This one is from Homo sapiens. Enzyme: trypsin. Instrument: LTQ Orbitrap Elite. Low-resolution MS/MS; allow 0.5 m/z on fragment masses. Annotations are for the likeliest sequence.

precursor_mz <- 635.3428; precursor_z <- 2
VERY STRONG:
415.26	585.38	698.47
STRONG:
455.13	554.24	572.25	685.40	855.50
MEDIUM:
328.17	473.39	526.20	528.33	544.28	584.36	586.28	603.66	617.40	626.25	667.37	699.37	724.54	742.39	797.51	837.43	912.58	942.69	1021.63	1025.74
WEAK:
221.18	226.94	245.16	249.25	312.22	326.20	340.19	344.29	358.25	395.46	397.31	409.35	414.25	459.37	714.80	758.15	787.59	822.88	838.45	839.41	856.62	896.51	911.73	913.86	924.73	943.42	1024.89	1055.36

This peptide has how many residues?
11 amino acid residues.

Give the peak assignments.
  328.17 y2
  415.26 y3
  528.33 y4
  585.38 y5
  698.47 y6
  797.51 y7
  912.58 y8
  1025.74 y9
  245.16 b2
  358.25 b3
  572.25 b5
  685.40 b6
  742.39 b7
  855.50 b8
  397.31 y3-H2O
  340.19 b3-H2O
  455.13 b4-H2O
  554.24 b5-H2O
  667.37 b6-H2O
  837.43 b8-H2O
  544.28 a5
  626.25 precursor-H2O 2+
  586.28 y5 iso1
  699.37 y6 iso1
  838.45 b8-H2O iso1
  856.62 b8 iso1

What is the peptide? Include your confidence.
EDLDVLGLSFR[+6.0201], 0.99

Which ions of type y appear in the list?
y2, y3, y4, y5, y6, y7, y8 and y9.

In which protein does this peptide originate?
Beta-arrestin-2 (ARRB2, P32121), residues 67 to 77.

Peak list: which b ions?
b2, b3, b5, b6, b7 and b8.